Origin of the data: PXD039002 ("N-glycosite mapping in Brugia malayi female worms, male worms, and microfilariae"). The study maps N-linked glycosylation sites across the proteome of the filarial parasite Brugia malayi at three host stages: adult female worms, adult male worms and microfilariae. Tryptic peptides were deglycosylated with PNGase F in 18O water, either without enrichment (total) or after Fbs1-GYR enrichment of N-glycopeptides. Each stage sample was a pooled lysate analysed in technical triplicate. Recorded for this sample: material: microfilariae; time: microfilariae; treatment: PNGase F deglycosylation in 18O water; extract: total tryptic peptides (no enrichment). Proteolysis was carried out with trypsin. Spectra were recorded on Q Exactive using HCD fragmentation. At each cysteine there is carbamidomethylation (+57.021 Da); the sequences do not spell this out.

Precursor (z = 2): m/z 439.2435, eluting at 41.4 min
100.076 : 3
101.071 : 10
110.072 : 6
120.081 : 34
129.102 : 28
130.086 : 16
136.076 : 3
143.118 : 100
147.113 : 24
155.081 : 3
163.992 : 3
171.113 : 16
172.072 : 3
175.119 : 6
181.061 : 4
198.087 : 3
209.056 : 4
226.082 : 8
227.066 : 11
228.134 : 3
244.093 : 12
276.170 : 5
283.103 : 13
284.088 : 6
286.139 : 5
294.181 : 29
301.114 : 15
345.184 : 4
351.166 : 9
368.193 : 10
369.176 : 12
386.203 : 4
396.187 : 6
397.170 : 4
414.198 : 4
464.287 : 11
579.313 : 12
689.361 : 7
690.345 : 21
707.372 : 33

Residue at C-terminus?
Residue: lysine (K).

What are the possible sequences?
AVQDGIFK
Reliability: firm, 99%

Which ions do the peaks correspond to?
147.113 -> y(1) +K; 294.181 -> y(2) +F; 464.287 -> y(4) +GI; 579.313 -> y(5) +D; 707.372 -> y(6) +Q; 171.113 -> b(2) +AV; 414.198 -> b(4) +QD; 129.102 -> y(1)-H2O; 130.086 -> y(1)-NH3; 276.170 -> y(2)-H2O; 689.361 -> y(6)-H2O; 690.345 -> y(6)-NH3; 345.184 -> y(6)-H2O(2+); 396.187 -> b(4)-H2O; 397.170 -> b(4)-NH3; 143.118 -> a(2); 386.203 -> a(4); 228.134 -> internal VQ; 244.093 -> internal QD; 286.139 -> internal DGI; 301.114 -> internal QDG; 101.071 -> immonium Q; 120.081 -> immonium F

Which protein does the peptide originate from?
40S ribosomal protein S3 (bma-rps-3, A0A0J9XU21), residues 14 to 21; the same sequence is also encoded elsewhere (other genes: 1).